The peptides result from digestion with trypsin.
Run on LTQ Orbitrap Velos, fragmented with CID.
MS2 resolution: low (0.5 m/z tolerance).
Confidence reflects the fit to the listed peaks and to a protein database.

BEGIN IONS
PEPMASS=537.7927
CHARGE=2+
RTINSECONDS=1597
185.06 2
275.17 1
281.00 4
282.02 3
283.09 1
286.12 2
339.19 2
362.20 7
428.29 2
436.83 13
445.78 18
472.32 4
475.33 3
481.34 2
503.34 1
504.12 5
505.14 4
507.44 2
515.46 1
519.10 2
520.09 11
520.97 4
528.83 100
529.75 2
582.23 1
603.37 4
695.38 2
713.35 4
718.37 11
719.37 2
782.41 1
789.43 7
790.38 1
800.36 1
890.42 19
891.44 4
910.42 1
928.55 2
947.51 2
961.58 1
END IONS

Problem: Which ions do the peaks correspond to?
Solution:
185.06 → b2
275.17 → y2
339.19 → b4-H2O
362.20 → y3
436.83 → y8-H2O++
445.78 → y8++
472.32 → b5
475.33 → y4
481.34 → y9++
528.83 → p-H2O++
603.37 → y5
695.38 → b7-H2O
713.35 → b7
718.37 → y6
719.37 → y6 M+1
782.41 → b8-H2O
789.43 → y7
790.38 → y7 M+1
800.36 → b8
890.42 → y8
891.44 → y8 M+1
910.42 → b9-H2O

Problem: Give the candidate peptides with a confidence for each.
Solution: LATADQLSQK
P(correct): 99%

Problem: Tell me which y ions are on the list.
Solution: y2, y3, y4, y5, y6, y7, y8 and y9.

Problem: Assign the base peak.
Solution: You are looking at p-H2O++ at m/z 528.83, which corresponds to the whole peptide after loss of water.

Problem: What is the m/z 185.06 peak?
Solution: Ion: b2. m/z: 185.06. Corresponds to the first 2 residues (LA), charge 1+.

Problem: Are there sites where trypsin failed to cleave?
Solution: It has none.